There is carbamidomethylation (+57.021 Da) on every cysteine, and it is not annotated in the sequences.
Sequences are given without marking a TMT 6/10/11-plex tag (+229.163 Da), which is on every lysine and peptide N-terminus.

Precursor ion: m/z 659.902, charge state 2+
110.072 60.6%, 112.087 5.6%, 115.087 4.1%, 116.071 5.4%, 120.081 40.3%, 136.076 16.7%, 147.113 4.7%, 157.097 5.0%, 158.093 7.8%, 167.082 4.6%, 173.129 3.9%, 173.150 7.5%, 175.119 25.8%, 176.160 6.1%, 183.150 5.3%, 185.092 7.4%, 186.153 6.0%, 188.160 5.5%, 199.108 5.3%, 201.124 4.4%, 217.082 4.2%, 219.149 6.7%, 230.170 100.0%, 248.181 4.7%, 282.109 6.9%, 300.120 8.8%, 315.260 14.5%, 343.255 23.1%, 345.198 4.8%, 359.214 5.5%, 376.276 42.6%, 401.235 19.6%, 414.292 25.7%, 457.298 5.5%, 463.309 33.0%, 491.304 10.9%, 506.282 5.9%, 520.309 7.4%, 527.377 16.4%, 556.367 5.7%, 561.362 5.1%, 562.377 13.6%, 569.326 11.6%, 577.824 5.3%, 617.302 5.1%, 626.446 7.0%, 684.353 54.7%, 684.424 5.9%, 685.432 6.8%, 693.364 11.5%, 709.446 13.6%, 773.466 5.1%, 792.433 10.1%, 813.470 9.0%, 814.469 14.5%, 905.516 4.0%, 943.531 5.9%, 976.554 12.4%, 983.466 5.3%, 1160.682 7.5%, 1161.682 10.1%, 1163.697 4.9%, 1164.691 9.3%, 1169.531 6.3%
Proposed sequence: IAIVSDDK
Chance of being right: 99%
Mods: only the fixed ones | Formula: C53[13C]8H105N11[15N]2O18 | Share of listed intensity explained: 34% | Bond coverage: 6 of 7 | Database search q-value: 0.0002 | From protein: Protein Pixie (pix, Q9VSS1) | Residues: 16-23 | Stretches of unproven order: S5-D6
Peaks accounted for:
m/z 230.17: whole tag
m/z 376.28: y1
m/z 414.29: b2
m/z 343.26: b1
m/z 527.38: b3
m/z 315.26: a1
m/z 976.55: y7
m/z 693.36: y4
m/z 491.30: y2
m/z 792.43: y5
m/z 626.45: b4
m/z 943.53: b7
m/z 905.52: y6

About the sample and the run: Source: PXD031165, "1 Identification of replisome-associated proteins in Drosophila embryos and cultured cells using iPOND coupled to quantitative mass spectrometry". Sampled organism(s): Drosophila melanogaster. iPOND (isolation of proteins on nascent DNA) coupled to TMT quantitative proteomics was used to identify replication fork-associated proteins in post-MZT Drosophila embryos and cultured S2 cells. EdU pulse-labelled samples were compared with thymidine chase controls across biological replicates multiplexed in one TMT experiment per system. Experimental condition: extract: iPOND streptavidin pull-down of EdU-labelled nascent chromatin; multiplexed conditions: EdU pulse and thymidine chase replicates. Protease: trypsin. Spectra were acquired by HCD fragmentation.